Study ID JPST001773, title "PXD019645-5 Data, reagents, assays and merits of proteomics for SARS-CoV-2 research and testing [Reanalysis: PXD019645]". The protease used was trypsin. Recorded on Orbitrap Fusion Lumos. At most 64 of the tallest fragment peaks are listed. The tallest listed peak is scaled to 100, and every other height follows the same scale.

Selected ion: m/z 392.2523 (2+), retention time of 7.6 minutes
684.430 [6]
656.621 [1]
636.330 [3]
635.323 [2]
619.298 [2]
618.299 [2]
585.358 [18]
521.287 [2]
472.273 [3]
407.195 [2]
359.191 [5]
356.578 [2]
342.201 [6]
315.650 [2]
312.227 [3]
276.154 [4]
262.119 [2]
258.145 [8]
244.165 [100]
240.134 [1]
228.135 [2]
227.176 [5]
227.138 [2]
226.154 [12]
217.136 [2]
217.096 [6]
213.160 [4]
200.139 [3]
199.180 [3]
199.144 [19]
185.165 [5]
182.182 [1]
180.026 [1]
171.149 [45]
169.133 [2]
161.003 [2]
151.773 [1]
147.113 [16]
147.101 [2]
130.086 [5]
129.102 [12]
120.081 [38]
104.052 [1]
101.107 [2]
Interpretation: VVILDPK (weak, 50%); VVLLDPK (weak, 50%)
Identified fragments, taking the likeliest candidate: 147.113 [y1], 244.165 [y2], 359.191 [y3], 472.273 [y4], 585.358 [y5], 684.430 [y6], 199.144 [b2], 312.227 [b3], 129.102 [y1-H2O], 130.086 [y1-NH3], 226.154 [y2-H2O], 227.138 [y2-NH3], 171.149 [a2], 185.165 [int VI-CO], 199.180 [int IL-CO], 213.160 [int VI], 227.176 [int IL], 342.201 [int ILD], 101.107 [imm(K)]